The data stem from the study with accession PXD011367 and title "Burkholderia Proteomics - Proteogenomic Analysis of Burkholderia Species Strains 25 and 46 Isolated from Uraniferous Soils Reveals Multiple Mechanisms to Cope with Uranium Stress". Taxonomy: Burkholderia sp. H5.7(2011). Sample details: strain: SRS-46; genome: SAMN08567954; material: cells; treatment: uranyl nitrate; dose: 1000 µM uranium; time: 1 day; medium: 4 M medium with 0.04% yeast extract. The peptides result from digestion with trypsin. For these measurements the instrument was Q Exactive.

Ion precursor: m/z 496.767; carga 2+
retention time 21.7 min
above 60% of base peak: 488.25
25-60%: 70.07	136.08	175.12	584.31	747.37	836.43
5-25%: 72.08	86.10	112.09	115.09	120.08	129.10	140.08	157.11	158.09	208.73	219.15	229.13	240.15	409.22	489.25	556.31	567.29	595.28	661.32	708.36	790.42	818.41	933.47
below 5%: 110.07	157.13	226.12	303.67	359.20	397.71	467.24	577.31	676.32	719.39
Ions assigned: 175.12 y1 | 409.22 y3 | 595.28 y5 | 708.36 y6 | 836.43 y7 | 584.31 b5 | 747.37 b6 | 818.41 b7 | 157.11 y1-H2O | 158.09 y1-NH3 | 229.13 y2-NH3 | 567.29 b5-NH3 | 719.39 a6 | 790.42 a7 | 488.25 precursor-NH3(2+) | 86.10 Imm-L/I | 112.09 Imm-R-NH3 | 136.08 Imm-Y
Peptide: RQLGEYAR - very strong
Formula: C42H69N15O13 | Calculated mass: 991.5199 Da | Intensity explained: 69% | Cleavages seen: 6 of 7 | Precursor neutral mass: 991.519 Da | Residues whose order the peaks leave open: G4-E5